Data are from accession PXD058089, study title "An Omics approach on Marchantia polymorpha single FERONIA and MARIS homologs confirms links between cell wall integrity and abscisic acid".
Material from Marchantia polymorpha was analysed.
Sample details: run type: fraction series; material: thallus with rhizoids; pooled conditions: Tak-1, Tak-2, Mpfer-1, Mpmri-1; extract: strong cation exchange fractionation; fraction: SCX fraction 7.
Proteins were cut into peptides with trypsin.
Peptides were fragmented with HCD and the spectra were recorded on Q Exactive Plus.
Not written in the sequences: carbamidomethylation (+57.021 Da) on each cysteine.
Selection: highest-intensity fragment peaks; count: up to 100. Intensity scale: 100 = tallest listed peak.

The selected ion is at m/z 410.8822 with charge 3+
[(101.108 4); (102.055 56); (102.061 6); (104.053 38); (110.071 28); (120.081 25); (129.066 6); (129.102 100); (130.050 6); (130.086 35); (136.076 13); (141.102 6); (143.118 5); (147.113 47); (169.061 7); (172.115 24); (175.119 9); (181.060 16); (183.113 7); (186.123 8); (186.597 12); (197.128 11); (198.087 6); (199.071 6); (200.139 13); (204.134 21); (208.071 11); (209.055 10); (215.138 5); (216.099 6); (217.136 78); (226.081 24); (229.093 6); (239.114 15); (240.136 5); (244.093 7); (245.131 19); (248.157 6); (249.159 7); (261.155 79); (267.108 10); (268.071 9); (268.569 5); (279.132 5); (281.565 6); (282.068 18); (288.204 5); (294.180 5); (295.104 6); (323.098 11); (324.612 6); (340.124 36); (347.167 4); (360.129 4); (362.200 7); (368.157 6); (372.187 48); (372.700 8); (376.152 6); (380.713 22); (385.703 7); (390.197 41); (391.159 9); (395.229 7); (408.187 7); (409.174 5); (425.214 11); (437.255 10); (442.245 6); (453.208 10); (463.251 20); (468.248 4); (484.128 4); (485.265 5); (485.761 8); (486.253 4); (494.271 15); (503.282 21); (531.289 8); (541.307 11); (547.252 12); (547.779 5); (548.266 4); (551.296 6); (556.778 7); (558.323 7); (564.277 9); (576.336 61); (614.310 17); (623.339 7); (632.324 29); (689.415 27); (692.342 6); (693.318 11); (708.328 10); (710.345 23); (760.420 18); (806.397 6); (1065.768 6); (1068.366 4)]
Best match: ENNLKELEGGK - 99%
Modifications: none; Bond coverage: 10 of 10; Measured neutral mass: 1229.625 Da
Matched peaks:
129.102 y1-H2O
261.155 y3
102.055 a1
372.187 y4-H2O
147.113 y1
390.197 y4
340.124 b3-H2O
130.086 y1-NH3
632.324 y6
226.081 b2-H2O
710.345 b6-H2O
380.713 y7++
503.282 y5
204.134 y2
760.420 y7
614.310 y6-H2O
494.271 y9++
186.597 y4-H2O++
437.255 y8++
453.208 b4-H2O
186.123 y2-H2O
485.761 y9-NH3++
244.093 b2
551.296 y10++
216.099 a2
101.108 immonium K
486.253 y5-NH3
Likely also present: MLLTNTK, charge 2, m/z 410.73; its peaks: b2 245.131, y3 362.200, y4 463.251, y5 576.336, y6 689.415